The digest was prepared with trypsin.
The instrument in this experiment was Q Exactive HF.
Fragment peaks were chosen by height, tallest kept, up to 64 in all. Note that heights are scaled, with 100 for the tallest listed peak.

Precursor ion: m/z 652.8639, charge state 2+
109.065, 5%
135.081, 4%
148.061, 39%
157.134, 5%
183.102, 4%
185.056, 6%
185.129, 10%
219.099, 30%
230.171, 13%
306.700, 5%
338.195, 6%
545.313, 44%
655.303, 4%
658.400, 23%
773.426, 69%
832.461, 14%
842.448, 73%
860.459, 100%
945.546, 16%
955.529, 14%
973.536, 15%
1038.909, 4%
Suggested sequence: (tmt)-SLDLDSIIAE
Est. probability: 99%
Mods: a TMT 6/10/11-plex tag on the N-terminus
Monoisotopic mass: 1303.7074 Da
Bonds covered: 7 of 9
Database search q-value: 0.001
Measured neutral mass: 1303.713 Da
Peptide ends: one end was not made by the enzyme
Order not shown by the fragments: S1-D3
Peak identities: 148.061 [y1], 157.134 [internal-IA-CO], 185.129 [internal-IA], 219.099 [y2], 230.171 [cleaved tag], 545.313 [b3], 658.400 [b4], 773.426 [b5], 832.461 [a6], 842.448 [b6-H2O], 860.459 [b6], 945.546 [a7], 955.529 [b7-H2O], 973.536 [b7]